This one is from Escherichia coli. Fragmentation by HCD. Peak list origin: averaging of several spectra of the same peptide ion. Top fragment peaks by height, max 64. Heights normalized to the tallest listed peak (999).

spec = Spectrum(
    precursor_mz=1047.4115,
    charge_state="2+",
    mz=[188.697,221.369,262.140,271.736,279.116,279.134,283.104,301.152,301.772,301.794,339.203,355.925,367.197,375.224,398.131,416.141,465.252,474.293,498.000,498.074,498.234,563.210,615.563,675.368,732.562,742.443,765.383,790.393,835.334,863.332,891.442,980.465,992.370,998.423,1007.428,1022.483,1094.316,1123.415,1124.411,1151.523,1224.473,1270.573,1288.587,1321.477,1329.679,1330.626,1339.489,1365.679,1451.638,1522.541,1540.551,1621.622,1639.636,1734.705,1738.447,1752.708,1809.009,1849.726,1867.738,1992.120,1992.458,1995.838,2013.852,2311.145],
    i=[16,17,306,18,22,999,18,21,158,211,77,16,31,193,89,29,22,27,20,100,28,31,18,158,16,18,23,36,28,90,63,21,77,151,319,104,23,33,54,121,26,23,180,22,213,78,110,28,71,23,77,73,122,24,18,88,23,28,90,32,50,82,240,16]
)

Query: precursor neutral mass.
From (m/z − 1.00728) × 2 we get 2092.808 Da.

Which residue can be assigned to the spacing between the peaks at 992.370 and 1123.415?
Measured gap 131.045 versus residue mass 131.040: a match to methionine (M).

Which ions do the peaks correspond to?
y2 = 262.140, b3-H2O = 283.104, internal SNV = 301.152, y3 = 375.224, b4-H2O = 398.131, b4 = 416.141, y4 = 474.293, b5 = 563.210, y6 = 675.368, y7 = 790.393, a7 = 835.334, b7 = 863.332, b8 = 992.370, p-H3PO4++ = 998.423, b9 = 1123.415, y11-H3PO4 = 1270.573, b11-H3PO4 = 1321.477, b13-H3PO4 = 1522.541, b14-H3PO4 = 1621.622, b15-H3PO4 = 1734.705, b16-H3PO4 = 1849.726

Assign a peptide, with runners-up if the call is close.
* EGNDFYHEMT(ph)DSNVIDK, probability 85%
* EGNDFYHEMTDS(ph)NVIDK, probability 10%
The fragments leave the site open.

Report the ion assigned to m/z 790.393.
Ion: y7. m/z: 790.393. Corresponds to the last 7 residues (DSNVIDK), charge 1+.

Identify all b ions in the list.
b4, b5, b7, b8 and b9.